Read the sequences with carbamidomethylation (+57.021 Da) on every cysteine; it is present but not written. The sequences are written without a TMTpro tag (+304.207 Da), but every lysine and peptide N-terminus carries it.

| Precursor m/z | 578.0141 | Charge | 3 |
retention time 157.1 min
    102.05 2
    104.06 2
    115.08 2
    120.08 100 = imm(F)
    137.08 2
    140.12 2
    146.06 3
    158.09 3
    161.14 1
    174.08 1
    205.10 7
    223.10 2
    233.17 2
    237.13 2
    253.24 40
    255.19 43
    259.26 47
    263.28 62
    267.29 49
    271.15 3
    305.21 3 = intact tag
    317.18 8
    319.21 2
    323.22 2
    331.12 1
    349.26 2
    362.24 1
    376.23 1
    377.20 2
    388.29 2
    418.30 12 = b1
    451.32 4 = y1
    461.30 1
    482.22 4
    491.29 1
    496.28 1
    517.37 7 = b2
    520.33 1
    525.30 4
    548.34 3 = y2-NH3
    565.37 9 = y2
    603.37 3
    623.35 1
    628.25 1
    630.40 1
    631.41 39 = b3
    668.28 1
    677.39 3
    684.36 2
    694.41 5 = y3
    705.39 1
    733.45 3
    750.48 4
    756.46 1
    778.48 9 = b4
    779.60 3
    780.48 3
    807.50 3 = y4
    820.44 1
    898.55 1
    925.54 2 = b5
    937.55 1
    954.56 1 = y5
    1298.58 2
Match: LVNFFLENK (99%)
Monoisotopic mass: 1731.0216 Da
Share of listed intensity explained: 36%
Bonds covered: 8 of 8
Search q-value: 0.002
Neutral mass: 1731.020 Da
Specificity: one end was not made by the enzyme
Order not fixed by the main ion series: none

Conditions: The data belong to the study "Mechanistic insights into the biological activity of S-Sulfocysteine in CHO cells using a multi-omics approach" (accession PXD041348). Organism(s): Cricetulus griseus. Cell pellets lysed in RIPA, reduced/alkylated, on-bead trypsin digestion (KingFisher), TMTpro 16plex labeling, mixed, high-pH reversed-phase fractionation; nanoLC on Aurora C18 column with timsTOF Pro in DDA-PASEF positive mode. Protein cleavage by trypsin. The peptides were measured on timsTOF Pro.